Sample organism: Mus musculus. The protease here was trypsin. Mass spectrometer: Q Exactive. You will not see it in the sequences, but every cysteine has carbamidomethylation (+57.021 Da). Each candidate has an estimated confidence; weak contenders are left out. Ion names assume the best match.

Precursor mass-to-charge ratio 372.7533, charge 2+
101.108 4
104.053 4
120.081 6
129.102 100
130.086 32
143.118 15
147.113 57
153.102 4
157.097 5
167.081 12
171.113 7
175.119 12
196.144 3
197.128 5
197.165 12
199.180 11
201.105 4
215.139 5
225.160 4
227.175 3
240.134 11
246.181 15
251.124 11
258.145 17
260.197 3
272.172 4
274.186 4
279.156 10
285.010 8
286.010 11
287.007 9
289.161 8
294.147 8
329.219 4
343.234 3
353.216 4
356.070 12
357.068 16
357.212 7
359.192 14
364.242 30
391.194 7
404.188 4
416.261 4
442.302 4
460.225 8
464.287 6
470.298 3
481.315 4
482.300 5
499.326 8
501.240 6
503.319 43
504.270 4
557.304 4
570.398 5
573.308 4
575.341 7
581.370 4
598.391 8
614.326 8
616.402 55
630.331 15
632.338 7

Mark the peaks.
147.113 y1 +K
246.181 y2 +V
503.319 y5 +GSL
616.402 y6 +L
499.326 b5
598.391 b6 +V
129.102 y1-18
130.086 y1-17
215.139 y4-17^2+
225.160 b2-17
481.315 b5-18
482.300 b5-17
581.370 b6-17
101.108 a1
570.398 a6
364.242 precursor-17^2+
240.134 internal-LGS-18
258.145 internal-LGS
357.212 internal-GSLV

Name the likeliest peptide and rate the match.
#1 KLGSLVK, secure, 98%

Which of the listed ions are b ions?
b5 and b6.

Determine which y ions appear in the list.
y1, y2, y5 and y6.